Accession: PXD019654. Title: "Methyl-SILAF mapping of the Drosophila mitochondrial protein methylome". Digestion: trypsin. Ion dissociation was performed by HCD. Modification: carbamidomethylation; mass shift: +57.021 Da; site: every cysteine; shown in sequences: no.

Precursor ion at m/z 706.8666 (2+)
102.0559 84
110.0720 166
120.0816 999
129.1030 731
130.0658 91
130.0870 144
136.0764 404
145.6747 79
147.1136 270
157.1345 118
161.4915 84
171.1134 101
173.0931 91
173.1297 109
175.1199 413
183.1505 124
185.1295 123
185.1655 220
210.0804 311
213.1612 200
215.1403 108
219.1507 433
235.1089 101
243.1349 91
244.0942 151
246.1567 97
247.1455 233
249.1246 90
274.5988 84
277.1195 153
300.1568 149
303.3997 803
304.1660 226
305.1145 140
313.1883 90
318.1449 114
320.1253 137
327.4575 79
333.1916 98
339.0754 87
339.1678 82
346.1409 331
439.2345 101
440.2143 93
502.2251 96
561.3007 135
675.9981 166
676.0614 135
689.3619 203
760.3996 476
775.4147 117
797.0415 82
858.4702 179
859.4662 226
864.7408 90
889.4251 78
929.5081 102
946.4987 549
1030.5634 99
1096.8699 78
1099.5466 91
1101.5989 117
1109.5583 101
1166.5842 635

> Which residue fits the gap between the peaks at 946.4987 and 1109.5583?
The gap comes to 163.0596. The residue that fits is tyrosine (Y), residue mass 163.0633.

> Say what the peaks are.
120.0816 (imm(F)) | 1166.5842 (y(11)) | 946.4987 (y(9)) | 760.3996 (y(7)) | 219.1507 (a(2)) | 175.1199 (y(1)) | 136.0764 (imm(Y)) | 247.1455 (b(2)) | 304.1660 (b(3)) | 859.4662 (y(8)) | 689.3619 (y(6)) | 244.0942 (int. QD) | 561.3007 (y(5)) | 171.1134 (int. VA) | 1109.5583 (y(10)) | 333.1916 (y(3)) | 246.1567 (y(2))

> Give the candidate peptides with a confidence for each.
* VFGYSVAQDISAR	0.99

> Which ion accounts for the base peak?
The peak at m/z 120.0816 belongs to imm(F), i.e. the immonium ion of phenylalanine.

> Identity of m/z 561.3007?
The m/z 561.3007 peak is y(5), meaning the last 5 residues (DISAR), charge 1+.

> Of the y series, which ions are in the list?
y1, y2, y3, y5, y6, y7, y8, y9, y10 and y11.